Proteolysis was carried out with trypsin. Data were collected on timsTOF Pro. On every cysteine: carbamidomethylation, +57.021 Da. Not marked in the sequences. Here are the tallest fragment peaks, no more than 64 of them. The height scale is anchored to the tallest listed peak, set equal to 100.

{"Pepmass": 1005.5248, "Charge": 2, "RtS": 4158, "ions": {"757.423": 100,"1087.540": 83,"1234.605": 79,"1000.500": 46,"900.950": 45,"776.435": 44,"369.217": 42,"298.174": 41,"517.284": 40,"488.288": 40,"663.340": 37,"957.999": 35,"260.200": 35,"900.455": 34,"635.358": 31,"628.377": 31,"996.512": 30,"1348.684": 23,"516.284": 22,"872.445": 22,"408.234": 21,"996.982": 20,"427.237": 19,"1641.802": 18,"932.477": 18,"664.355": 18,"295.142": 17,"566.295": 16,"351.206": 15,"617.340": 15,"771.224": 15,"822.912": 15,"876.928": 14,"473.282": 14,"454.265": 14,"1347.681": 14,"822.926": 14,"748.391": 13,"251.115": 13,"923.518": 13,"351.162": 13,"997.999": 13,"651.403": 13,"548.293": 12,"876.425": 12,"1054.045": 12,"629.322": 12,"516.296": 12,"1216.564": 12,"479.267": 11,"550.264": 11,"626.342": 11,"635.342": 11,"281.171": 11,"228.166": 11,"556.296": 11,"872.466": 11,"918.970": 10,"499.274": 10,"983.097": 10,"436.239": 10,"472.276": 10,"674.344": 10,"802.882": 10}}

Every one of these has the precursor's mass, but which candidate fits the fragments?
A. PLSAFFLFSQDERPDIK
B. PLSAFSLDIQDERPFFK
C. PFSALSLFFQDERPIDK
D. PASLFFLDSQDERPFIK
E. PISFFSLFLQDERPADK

Answer A: PLSAFFLFSQDERPDIK. Tally of matched b and y ions: 19 for A, 6 for B, 7 for C, 10 for D and 3 for E.

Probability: 0.99
Identified fragments:
  260.20 y2
  472.28 y4
  628.38 y5
  757.42 y6
  872.45 y7
  1000.50 y8
  1087.54 y9
  1234.61 y10
  1347.68 y11
  674.34 y11^2
  1641.80 y13
  900.46 y15^2
  298.17 b3
  369.22 b4
  516.28 b5
  663.34 b6
  776.44 b7
  923.52 b8
  932.48 b16^2
  454.27 y4-H2O
  351.21 b4-H2O
  488.29 a5
  635.36 a6
  996.51 prec-H2O^2
  295.14 internal FF
  479.27 internal AFFL
  900.95 y15^2 M+1